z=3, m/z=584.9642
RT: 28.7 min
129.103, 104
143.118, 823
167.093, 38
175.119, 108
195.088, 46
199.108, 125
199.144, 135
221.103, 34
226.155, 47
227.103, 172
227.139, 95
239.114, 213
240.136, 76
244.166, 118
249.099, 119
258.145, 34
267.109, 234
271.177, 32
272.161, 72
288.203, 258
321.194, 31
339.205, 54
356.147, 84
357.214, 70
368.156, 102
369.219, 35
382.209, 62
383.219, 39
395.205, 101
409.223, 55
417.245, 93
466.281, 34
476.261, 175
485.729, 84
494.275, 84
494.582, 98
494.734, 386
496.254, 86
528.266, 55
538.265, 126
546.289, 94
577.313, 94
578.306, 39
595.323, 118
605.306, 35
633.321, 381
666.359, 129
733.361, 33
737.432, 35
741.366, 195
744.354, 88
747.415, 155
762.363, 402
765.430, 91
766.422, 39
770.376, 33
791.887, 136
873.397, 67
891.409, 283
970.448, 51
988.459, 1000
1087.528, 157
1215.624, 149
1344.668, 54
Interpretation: [+57.0215]-ITHEKVPEESEELR 0.90
Mods: carbamidomethylation on the N-terminus | Elemental formula: C74H121N21O28 | Monoisotopic mass: 1751.8690 Da | Bond coverage: 13 of 13 | Order not shown by the fragments: none
Fragment assignments:
129.103, 104 [n/a]
143.118, 823 [a1]
167.093, 38 [n/a]
175.119, 108 [y1]
195.088, 46 [n/a]
199.108, 125 [internal PE-28]
199.144, 135 [n/a]
221.103, 34 [internal TH-18]
226.155, 47 [n/a]
227.103, 172 [internal PE]
227.139, 95 [n/a]
239.114, 213 [internal TH]
240.136, 76 [internal EK-18]
244.166, 118 [a2]
249.099, 119 [internal HE-18]
258.145, 34 [internal EK]
267.109, 234 [internal HE]
271.177, 32 [y2-17]
272.161, 72 [b2]
288.203, 258 [y2]
321.194, 31 [n/a]
339.205, 54 [internal EKV-18]
356.147, 84 [internal PEE]
357.214, 70 [internal EKV]
368.156, 102 [internal THE]
369.219, 35 [n/a]
382.209, 62 [n/a]
383.219, 39 [b6^2]
395.205, 101 [internal HEK]
409.223, 55 [b3]
417.245, 93 [y3]
466.281, 34 [n/a]
476.261, 175 [n/a]
485.729, 84 [y8-18^2]
494.275, 84 [internal HEKV]
494.582, 98 [y12^3]
494.734, 386 [y8^2]
496.254, 86 [internal THEK]
528.266, 55 [y13^3]
538.265, 126 [b4]
546.289, 94 [y4]
577.313, 94 [n/a]
578.306, 39 [n/a]
595.323, 118 [n/a]
605.306, 35 [n/a]
633.321, 381 [y5]
666.359, 129 [b5]
733.361, 33 [n/a]
737.432, 35 [a6]
741.366, 195 [y12^2]
744.354, 88 [y6-18]
747.415, 155 [b6-18]
762.363, 402 [y6]
765.430, 91 [b6]
766.422, 39 [n/a]
770.376, 33 [n/a]
791.887, 136 [y13^2]
873.397, 67 [y7-18]
891.409, 283 [y7]
970.448, 51 [y8-18]
988.459, 1000 [y8]
1087.528, 157 [y9]
1215.624, 149 [y10]
1344.668, 54 [y11]

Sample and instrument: The sample analysed here came from Sus scrofa domesticus. Experimental condition: material: decellularized heart extracellular matrix hydrogel. Protease for the digest: trypsin. Acquired on Q Exactive HF with HCD.